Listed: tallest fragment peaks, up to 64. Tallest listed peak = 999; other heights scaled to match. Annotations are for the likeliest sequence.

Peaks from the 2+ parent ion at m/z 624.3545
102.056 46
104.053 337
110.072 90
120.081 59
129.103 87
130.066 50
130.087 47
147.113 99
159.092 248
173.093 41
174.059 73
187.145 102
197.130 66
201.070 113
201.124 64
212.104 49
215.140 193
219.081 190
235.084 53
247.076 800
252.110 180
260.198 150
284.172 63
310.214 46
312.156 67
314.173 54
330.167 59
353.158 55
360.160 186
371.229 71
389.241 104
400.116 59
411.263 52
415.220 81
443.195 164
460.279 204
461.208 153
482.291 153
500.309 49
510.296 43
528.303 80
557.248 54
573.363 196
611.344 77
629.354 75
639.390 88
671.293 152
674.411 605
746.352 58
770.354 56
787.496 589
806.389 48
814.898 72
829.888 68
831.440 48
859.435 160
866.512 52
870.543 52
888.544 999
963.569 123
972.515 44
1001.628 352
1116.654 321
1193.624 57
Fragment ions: 102.056 = immonium E, 104.053 = immonium M, 129.103 = y1-H2O+, 130.087 = y1-NH3+, 147.113 = y1+, 187.145 = IT-CO internal, 197.130 = IT-H2O internal, 215.140 = IT internal, 219.081 = a2+, 247.076 = b2+, 260.198 = y2+, 312.156 = DIT-H2O internal, 314.173 = LAE internal, 330.167 = DIT internal, 360.160 = b3+, 371.229 = y3-H2O+, 389.241 = y3+, 415.220 = TLAE internal, 443.195 = b4-H2O+, 460.279 = y4+, 461.208 = b4+, 573.363 = y5+, 674.411 = y6+, 787.496 = y7+, 888.544 = y8+, 1001.628 = y9+, 1116.654 = y10+
Suggested sequence: MDITLTLAELK (prob. 0.99)
Modified residues: none
Monoisotopic mass: 1246.6843 Da
Intensity explained: 69%
Bond coverage: 10 of 10
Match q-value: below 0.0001
Organism: Nitratidesulfovibrio vulgaris
Neutral mass: 1246.694 Da
Apparently also in the isolation window: NHTFGNVLERPFSEIWDDPNIELLHK, 5+, precursor 624.92. Ions: 252.110 = b2+, 284.172 = y2+, 353.158 = b3+, 557.248 = b5+, 671.293 = b6+, 866.512 = y7+, 963.569 = y8+, 1193.624 = y10+

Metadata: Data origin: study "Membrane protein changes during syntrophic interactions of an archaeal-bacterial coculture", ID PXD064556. The study covers Nitratidesulfovibrio vulgaris str. Hildenborough and Methanococcus maripaludis S2. Recorded for this sample: material: whole cells; medium: CCMA medium, anaerobic, 37 °C; time: stationary phase. Proteolysis: trypsin. Tandem mass spectra were obtained on Orbitrap Exploris 480 by means of HCD fragmentation.